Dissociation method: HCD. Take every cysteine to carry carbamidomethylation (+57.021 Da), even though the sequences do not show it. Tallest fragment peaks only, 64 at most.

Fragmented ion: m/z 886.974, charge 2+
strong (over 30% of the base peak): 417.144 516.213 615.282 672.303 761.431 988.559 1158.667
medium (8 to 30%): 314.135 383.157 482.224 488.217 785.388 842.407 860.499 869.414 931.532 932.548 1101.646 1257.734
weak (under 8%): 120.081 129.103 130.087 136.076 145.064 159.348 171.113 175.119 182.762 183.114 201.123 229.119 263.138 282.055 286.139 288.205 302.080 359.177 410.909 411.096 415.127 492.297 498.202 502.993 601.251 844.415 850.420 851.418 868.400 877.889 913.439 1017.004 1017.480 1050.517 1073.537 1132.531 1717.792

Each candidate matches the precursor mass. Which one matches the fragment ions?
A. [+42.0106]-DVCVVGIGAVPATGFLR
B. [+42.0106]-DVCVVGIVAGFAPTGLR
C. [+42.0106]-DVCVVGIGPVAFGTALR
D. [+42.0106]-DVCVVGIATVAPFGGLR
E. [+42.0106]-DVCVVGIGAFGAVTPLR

A: [+42.0106]-DVCVVGIGAVPATGFLR.

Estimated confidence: 0.99
Identified fragments:
ion	m/z
y1	175.119
y2	288.205
y4	492.297
y7	761.431
y8	860.499
y9	931.532
y10	988.559
y11	1101.646
y12	1158.667
y13	1257.734
b3	417.144
b4	516.213
b5	615.282
b6	672.303
b7	785.388
b8	842.407
b9	913.439
b4-18	498.202
a2	229.119
a4	488.217
GI internal	171.113
VCV internal	359.177
imm. F	120.081